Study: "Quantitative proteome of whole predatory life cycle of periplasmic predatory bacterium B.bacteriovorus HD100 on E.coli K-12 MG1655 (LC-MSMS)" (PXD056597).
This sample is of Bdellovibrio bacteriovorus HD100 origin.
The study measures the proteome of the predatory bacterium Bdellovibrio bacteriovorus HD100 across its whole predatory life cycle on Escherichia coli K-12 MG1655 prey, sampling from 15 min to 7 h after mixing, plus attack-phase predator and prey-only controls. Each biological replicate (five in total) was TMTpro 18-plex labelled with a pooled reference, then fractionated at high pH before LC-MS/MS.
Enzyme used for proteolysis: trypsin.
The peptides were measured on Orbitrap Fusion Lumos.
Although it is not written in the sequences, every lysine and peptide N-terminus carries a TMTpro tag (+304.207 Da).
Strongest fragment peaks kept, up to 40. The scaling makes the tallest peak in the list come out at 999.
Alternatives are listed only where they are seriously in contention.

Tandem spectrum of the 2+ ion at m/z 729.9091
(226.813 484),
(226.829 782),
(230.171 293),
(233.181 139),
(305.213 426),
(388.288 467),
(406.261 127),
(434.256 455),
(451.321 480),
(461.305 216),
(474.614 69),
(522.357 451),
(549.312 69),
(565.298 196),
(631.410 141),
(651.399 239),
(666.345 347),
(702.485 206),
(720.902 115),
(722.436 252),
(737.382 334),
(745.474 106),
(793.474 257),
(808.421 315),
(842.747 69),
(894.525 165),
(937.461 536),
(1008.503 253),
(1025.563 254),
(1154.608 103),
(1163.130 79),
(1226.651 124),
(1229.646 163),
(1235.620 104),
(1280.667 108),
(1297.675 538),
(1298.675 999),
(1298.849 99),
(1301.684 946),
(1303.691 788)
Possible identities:
* DM[+15.9949]VAAEAK | 0.40
* DM[+15.9949]AVAEAK | 0.35
The order of two neighbouring residues is in doubt.
Measured neutral mass: 1457.804 Da
Peak identities under the best match: 937.46 b6, 451.32 y1, 522.36 y2, 305.21 cleaved tag, 666.35 b3, 737.38 b4, 808.42 b5, 793.47 y5, 1008.50 b7, 722.44 y4, 651.40 y3, 720.90 prec-H2O²⁺